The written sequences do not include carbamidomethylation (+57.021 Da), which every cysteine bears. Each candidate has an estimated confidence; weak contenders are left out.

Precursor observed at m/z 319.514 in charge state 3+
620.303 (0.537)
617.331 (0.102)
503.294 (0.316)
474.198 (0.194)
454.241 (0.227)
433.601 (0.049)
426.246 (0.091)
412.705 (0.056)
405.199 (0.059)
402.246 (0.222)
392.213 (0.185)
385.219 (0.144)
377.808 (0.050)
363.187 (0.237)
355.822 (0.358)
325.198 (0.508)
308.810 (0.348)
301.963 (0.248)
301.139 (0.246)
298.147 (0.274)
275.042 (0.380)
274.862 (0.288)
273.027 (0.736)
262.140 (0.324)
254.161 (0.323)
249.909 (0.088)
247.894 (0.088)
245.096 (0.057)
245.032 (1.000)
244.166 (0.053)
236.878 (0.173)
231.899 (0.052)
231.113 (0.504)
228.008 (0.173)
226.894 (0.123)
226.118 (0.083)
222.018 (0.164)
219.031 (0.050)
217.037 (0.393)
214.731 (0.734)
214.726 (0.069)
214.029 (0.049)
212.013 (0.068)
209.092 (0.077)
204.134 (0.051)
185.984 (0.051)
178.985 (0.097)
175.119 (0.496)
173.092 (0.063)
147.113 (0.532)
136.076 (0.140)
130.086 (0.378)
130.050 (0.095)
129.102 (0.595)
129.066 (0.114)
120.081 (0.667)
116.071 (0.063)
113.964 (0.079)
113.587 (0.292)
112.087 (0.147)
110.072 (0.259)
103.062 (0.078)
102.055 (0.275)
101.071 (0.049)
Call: RPAETNLR, 0.90
Mods: none
Molecular formula: C39H69N15O13
Monoisotopic mass: 955.5199 Da
Intensity explained: 18%
Bonds covered: 5 of 7
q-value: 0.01
Protein match: Glutamine synthetase (GLUL, P15104)
Residues: 107-114
Measured neutral mass: 955.520 Da
Residues the ladder does not order: R1-P2, N6-L7
Assigned peaks: imm(E) at 102.06; imm(R-NH3) at 112.09; y1 at 175.12; b2 at 254.16; b3 at 325.20; y3-NH3 at 385.22; y3 at 402.25; a4 at 426.25; b4 at 454.24; y4 at 503.29

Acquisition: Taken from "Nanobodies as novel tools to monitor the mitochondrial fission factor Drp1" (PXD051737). Organism of origin: Homo sapiens. Conditions of this sample: strain: HEK293; material: cell lysate pull-down (bound fraction); extract: nanotrap immunoprecipitation. enzyme=trypsin. The measurements were made on Q Exactive HF. The peak lists were processed by MaxQuant, which moves fragments of known charge to their 1+ m/z.